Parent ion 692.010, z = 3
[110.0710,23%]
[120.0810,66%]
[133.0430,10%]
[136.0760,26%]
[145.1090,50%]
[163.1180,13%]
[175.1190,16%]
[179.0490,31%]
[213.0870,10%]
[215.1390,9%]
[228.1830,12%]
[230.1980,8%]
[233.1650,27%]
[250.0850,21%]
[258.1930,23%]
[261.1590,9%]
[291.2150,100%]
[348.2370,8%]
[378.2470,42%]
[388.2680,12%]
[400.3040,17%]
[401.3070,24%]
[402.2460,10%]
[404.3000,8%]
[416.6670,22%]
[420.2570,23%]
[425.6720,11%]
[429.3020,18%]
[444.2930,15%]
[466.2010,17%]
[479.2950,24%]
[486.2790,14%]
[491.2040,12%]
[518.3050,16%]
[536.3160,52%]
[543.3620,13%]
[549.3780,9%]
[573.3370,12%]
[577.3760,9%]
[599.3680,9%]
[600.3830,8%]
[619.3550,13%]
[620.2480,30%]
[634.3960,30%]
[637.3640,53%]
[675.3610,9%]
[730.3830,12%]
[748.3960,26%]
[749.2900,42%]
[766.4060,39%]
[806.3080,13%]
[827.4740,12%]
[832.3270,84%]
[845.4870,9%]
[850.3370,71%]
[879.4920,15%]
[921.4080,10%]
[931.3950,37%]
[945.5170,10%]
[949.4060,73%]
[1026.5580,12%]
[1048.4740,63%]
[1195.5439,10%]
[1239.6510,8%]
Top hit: [iTRAQ4plex]-EGC[Carbamidomethyl]EETVVFIETGTSK[iTRAQ4plex]
Match probability: 0.99
Formula: C83[13C]6H144N20[15N]2O32S | Monoisotopic mass: 2073.0180 Da | Explained intensity: 64% | Bond coverage: 13 of 15 | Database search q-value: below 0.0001 | From protein: Ly6/PLAUR domain-containing protein 4 (Lypd4, Q8BVP6) | Residues: 59-74 | Species: Mus musculus | Measured neutral mass: 2073.008 Da | Order not shown by the fragments: E1-C3
Ions assigned: 291.2150 [y1] | 378.2470 [y2] | 479.2950 [y3] | 536.3160 [y4] | 637.3640 [y5] | 766.4060 [y6] | 879.4920 [y7] | 1026.5580 [y8] | 491.2040 [b3] | 620.2480 [b4] | 749.2900 [b5] | 850.3370 [b6] | 949.4060 [b7] | 1048.4740 [b8] | 1195.5439 [b9] | 518.3050 [y4-18] | 619.3550 [y5-18] | 748.3960 [y6-18] | 832.3270 [b6-18] | 931.3950 [b7-18] | 921.4080 [a7] | 233.1650 [FI-28 internal] | 261.1590 [FI internal] | 120.0810 [imm(F)] | 133.0430 [imm(C(cam))] | 145.1090 [cleaved tag]

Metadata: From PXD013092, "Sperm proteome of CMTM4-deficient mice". Sample source (organism): Mus musculus. Experimental condition: material: sperm; itraq mix: Cmtm4 knockout and wild type. Protease used: trypsin. The measurements were made on Q Exactive.